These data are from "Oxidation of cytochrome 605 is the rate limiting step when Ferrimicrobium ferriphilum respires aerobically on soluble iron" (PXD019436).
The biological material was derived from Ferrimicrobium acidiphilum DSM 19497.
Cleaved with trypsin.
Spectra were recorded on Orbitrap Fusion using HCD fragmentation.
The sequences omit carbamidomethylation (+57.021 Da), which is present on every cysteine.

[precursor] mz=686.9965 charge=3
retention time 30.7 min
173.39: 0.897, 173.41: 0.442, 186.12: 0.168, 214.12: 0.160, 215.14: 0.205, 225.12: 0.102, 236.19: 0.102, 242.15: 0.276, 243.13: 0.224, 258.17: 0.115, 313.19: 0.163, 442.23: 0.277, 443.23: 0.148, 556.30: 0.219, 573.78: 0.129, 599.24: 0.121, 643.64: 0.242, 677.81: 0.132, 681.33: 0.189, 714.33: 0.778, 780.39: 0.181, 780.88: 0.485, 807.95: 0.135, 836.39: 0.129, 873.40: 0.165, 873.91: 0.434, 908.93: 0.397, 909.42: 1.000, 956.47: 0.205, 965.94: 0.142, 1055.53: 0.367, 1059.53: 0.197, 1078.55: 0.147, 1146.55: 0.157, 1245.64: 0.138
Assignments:
* 1059.53 = y9
* 1146.55 = y10 +S
* 573.78 = y10^2+
* 1245.64 = y11 +V
* 780.88 = y14^2+ +GEE
* 873.91 = y16^2+ +GE
* 909.42 = y17^2+ +A
* 242.15 = b2 +LQ
* 313.19 = b3 +A
* 836.39 = y15-18^2+
* 225.12 = b2-17
* 681.33 = precursor-17^3+
First choice: LQAGEGEEVSGYLHVQ(+0.98)ADR 0.80